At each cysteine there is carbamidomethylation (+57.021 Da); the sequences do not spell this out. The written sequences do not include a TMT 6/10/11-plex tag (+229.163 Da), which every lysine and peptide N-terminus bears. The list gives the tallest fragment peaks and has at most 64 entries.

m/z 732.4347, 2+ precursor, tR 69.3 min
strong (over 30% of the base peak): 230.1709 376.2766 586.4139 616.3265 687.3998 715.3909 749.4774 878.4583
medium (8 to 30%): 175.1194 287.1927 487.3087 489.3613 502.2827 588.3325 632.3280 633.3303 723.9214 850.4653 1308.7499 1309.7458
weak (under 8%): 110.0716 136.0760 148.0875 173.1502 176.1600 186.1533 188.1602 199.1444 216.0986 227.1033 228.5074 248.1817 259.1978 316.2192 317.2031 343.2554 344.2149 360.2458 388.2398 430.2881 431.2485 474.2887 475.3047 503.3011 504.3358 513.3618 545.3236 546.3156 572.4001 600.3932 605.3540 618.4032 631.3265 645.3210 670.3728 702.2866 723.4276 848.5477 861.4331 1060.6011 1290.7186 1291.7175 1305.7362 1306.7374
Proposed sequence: GTNNVYPIK
ID confidence: firm
Calculated mass: 1462.8550 Da
Intensity explained: 67%
Bonds covered: 8 of 8
Protein match: Sec sixty-one protein homolog (SSH1, P38353)
Location: 279-287
Species: Saccharomyces cerevisiae
Neutral mass: 1462.855 Da
Residues whose order the peaks leave open: none
Identified fragments: 376.28 y1, 489.36 y2, 586.41 y3, 749.48 y4, 848.55 y5, 287.19 b1, 388.24 b2, 502.28 b3, 616.33 b4, 715.39 b5, 878.46 b6, 861.43 b6-NH3, 259.20 a1, 360.25 a2, 474.29 a3, 588.33 a4, 687.40 a5, 850.47 a6, 723.43 parent-H2O^2, 723.92 parent-NH3^2, 216.10 int TN, 136.08 Imm-Y, 230.17 intact tag

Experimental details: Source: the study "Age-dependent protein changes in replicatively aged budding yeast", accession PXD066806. Source species: Saccharomyces cerevisiae. Sample details: strain: BY4743 (diploid); material: isolated nuclei. The protease used was trypsin. Note that the instrument was Q Exactive.